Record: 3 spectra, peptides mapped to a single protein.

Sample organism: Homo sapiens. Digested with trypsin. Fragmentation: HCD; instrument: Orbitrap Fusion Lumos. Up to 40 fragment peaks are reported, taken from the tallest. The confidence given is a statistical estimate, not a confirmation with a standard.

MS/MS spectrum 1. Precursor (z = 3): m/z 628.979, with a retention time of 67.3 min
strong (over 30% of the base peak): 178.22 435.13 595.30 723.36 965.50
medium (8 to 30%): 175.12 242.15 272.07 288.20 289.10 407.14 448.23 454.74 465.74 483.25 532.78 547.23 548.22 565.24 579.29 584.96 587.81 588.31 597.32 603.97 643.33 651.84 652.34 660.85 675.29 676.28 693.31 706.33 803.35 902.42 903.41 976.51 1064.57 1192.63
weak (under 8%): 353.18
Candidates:
  QC[Carbamidomethyl]YLQQVK[GG]QFC[Carbamidomethyl]IR (confidence 0.99)
Marked peaks: y1 175.12, internal LQ 242.15, b2-NH3 272.07, y2 288.20, b2 289.10, b3-NH3 435.13, y3 448.23, y6++ 483.25, y7++ 532.78, b4-H2O 547.23, b4-NH3 548.22, b4 565.24, y8-NH3++ 588.31, y4 595.30, y9-NH3++ 652.34, y9++ 660.85, b5-H2O 675.29, b5-NH3 676.28, y5-NH3 706.33, y5 723.36, b6-H2O 803.35, b7-H2O 902.42, b7-NH3 903.41, y6 965.50, y7 1064.57, y8 1192.63

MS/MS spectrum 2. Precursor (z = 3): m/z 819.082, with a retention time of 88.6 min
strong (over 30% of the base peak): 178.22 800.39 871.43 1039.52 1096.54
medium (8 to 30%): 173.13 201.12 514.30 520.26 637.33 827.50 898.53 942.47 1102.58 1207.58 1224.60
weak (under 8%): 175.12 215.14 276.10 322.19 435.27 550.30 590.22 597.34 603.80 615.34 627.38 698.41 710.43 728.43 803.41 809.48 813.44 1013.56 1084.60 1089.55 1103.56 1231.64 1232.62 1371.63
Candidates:
  SLAK[GG]TIVADAM[Oxidation]QGPAAYSDLFR (confidence 0.99)
Marked peaks: a2 173.13, y1 175.12, b2 201.12, internal TI 215.14, internal M[Oxidation]Q 276.10, y2 322.19, y3 435.27, b4 514.30, y9++ 520.26, y4 550.30, y11-H2O++ 603.80, b5 615.34, y5 637.33, b6 728.43, y6 800.39, b7-H2O 809.48, b7 827.50, y7 871.43, b8 898.53, y8 942.47, b9 1013.56, y9 1039.52, b10 1084.60, y10 1096.54, y11-NH3 1207.58, y11 1224.60, b11 1231.64, y12 1371.63

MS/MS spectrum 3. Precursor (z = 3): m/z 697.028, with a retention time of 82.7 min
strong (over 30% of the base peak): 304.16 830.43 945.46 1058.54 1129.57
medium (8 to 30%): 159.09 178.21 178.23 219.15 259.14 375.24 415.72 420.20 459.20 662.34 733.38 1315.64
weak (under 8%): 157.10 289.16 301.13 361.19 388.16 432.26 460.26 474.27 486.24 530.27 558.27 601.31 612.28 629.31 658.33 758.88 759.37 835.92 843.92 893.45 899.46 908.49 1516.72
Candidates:
  VGFVGISNWALDPAK[GG]MNR (confidence 0.99)
Marked peaks: b2 157.10, immonium W 159.09, y2 289.16, internal NW 301.13, b3 304.16, internal GFVG 361.19, internal SNW 388.16, y6++ 415.72, y3 420.20, a5 432.26, b5 460.26, y10++ 658.33, y4 662.34, y5 733.38, y6 830.43, y14++ 843.92, y15++ 893.45, y7 945.46, y8 1058.54, y9 1129.57, y10 1315.64, y12 1516.72

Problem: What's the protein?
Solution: E3 ubiquitin-protein ligase RNF213 (RNF213, Q63HN8).